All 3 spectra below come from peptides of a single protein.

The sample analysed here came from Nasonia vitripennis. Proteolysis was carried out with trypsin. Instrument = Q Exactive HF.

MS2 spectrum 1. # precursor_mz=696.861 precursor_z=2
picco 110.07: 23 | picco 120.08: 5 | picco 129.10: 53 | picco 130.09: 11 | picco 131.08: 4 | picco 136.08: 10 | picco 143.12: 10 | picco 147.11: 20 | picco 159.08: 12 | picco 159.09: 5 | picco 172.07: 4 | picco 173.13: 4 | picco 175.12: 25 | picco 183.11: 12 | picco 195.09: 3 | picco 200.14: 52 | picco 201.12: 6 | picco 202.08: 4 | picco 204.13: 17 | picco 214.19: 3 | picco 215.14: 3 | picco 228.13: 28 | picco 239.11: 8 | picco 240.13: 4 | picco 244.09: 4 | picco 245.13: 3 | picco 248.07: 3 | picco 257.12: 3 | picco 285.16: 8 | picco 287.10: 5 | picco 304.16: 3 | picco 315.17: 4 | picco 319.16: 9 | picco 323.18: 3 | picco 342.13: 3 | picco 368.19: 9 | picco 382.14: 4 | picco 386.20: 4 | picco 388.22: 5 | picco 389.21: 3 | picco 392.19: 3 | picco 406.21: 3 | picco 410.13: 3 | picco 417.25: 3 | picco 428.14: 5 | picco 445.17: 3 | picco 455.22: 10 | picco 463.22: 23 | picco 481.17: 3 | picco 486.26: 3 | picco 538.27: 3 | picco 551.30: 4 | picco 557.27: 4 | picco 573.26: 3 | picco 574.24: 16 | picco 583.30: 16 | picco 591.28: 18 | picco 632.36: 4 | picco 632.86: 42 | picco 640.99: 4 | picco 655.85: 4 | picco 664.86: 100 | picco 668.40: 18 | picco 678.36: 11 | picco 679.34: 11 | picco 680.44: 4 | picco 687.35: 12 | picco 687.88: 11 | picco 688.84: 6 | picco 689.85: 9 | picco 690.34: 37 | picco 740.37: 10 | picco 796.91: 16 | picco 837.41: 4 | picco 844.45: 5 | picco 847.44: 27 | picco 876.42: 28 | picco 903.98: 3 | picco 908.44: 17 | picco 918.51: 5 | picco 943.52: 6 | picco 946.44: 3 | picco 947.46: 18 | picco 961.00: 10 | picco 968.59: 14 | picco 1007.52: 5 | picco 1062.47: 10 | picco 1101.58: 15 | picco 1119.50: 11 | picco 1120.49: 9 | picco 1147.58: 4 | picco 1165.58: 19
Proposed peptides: {"NISAVTM(ox)KDIER": "99%"}
Ions assigned: [(175.12, "y1"), (304.16, "y2"), (417.25, "y3"), (908.44, "y7"), (1007.52, "y8"), (1165.58, "y10"), (583.30, "y10^2"), (228.13, "b2"), (315.17, "b3"), (386.20, "b4"), (844.45, "y7-CH4SO"), (943.52, "y8-CH4SO"), (1101.58, "y10-CH4SO"), (1147.58, "y10-H2O"), (551.30, "y10-CH4SO^2"), (368.19, "b4-H2O"), (200.14, "a2"), (664.86, "precursor-CH4SO^2")]
Likely interfering peptide: ASNGDAWVQGSDGK (2+), giving y1 147.11, b2 159.08, y2 204.13, y3 319.16, b5 445.17, y5 463.22, y6 591.28, y7 690.34, y8 876.42, y9 947.46, y11 1119.50

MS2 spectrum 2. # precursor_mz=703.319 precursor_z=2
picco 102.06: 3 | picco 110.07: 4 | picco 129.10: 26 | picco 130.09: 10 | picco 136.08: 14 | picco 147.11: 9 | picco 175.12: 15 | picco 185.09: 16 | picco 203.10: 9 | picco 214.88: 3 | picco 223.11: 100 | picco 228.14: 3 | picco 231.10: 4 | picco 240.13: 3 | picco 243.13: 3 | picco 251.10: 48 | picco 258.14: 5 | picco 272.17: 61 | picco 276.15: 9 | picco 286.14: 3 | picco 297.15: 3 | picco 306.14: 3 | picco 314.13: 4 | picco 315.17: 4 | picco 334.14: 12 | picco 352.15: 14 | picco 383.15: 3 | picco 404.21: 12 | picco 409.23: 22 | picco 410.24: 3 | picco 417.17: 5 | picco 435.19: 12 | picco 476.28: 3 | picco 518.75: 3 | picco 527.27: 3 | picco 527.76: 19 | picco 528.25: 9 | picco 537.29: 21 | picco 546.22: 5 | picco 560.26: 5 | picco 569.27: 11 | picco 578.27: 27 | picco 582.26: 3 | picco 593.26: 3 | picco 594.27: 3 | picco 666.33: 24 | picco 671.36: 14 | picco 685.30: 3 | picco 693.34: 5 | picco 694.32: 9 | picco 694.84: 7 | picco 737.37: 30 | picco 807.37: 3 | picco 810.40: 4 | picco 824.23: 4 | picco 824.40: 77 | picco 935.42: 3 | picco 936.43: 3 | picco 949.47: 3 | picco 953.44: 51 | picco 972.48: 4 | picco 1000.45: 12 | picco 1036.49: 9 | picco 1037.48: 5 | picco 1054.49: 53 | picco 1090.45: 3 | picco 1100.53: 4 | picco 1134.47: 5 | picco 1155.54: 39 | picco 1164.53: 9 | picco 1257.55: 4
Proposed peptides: {"SYTTESAEQHPR": "99%"}
Ions assigned: [(175.12, "y1"), (272.17, "y2"), (409.23, "y3"), (537.29, "y4"), (666.33, "y5"), (737.37, "y6"), (824.40, "y7"), (953.44, "y8"), (1054.49, "y9"), (1155.54, "y10"), (578.27, "y10^2"), (251.10, "b2"), (352.15, "b3"), (1134.47, "b10"), (807.37, "y7-NH3"), (936.43, "y8-NH3"), (1036.49, "y9-H2O"), (1037.48, "y9-NH3"), (518.75, "y9-H2O^2"), (569.27, "y10-H2O^2"), (334.14, "b3-H2O"), (435.19, "b4-H2O"), (223.11, "a2"), (694.32, "precursor-H2O^2"), (185.09, "TT-H2O internal"), (203.10, "TT internal"), (231.10, "TE internal"), (102.06, "immonium E"), (110.07, "immonium H"), (136.08, "immonium Y")]

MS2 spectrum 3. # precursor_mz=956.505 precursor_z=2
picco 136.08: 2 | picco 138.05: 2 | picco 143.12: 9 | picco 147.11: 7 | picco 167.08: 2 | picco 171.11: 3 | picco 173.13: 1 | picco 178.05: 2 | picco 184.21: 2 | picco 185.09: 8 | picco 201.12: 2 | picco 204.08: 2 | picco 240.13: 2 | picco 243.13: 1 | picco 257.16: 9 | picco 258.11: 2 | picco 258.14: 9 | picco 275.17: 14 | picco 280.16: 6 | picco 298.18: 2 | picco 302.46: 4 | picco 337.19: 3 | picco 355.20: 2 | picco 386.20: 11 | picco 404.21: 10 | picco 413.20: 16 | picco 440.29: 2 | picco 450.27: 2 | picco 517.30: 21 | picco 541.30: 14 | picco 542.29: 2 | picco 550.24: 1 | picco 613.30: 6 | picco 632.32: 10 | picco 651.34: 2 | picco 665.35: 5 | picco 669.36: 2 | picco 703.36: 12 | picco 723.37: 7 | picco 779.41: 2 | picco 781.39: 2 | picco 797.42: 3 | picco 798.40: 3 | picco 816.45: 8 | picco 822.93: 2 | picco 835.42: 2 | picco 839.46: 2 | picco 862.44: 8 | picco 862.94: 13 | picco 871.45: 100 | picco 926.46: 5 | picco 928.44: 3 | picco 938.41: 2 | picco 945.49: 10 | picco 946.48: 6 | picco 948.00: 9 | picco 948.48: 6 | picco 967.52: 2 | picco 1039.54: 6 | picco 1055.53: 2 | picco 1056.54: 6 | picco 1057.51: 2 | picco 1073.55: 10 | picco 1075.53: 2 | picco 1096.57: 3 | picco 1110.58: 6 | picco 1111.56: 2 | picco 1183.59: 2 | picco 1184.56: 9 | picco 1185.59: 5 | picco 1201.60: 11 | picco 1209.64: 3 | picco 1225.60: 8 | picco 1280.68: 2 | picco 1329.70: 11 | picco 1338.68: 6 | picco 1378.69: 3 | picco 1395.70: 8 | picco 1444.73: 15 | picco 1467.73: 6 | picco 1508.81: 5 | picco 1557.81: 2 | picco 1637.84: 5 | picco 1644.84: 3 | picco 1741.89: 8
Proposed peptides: {"GIPSIDKQQELADIEQK": "99%"}
Ions assigned: [(147.11, "y1"), (275.17, "y2"), (404.21, "y3"), (517.30, "y4"), (632.32, "y5"), (703.36, "y6"), (816.45, "y7"), (945.49, "y8"), (1073.55, "y9"), (1201.60, "y10"), (1329.70, "y11"), (665.35, "y11^2"), (1444.73, "y12"), (1557.81, "y13"), (779.41, "y13^2"), (1644.84, "y14"), (822.93, "y14^2"), (1741.89, "y15"), (871.45, "y15^2"), (171.11, "b2"), (355.20, "b4"), (839.46, "b8"), (967.52, "b9"), (1096.57, "b10"), (1209.64, "b11"), (1280.68, "b12"), (1395.70, "b13"), (1508.81, "b14"), (1637.84, "b15"), (257.16, "y2-H2O"), (258.14, "y2-NH3"), (386.20, "y3-H2O"), (1055.53, "y9-H2O"), (1056.54, "y9-NH3"), (1183.59, "y10-H2O"), (1184.56, "y10-NH3"), (862.44, "y15-H2O^2"), (862.94, "y15-NH3^2"), (337.19, "b4-H2O"), (450.27, "b5-H2O"), (1378.69, "b13-NH3"), (143.12, "a2"), (948.00, "precursor-NH3^2"), (167.08, "PS-H2O internal"), (173.13, "SI-CO internal"), (185.09, "PS internal"), (201.12, "SI internal"), (243.13, "EL internal"), (258.11, "QE internal"), (280.16, "IPS-H2O internal"), (298.18, "IPS internal"), (413.20, "PSID internal"), (541.30, "PSIDK internal")]

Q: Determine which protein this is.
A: Presequence protease, mitochondrial (100120144, A0A7M7G4T9).

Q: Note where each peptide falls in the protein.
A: GIPSIDKQQELADIEQK (464-480), SYTTESAEQHPR (535-546), NISAVTMKDIER (958-969).

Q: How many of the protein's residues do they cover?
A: Coverage by residue: 41 of 1023 (4%).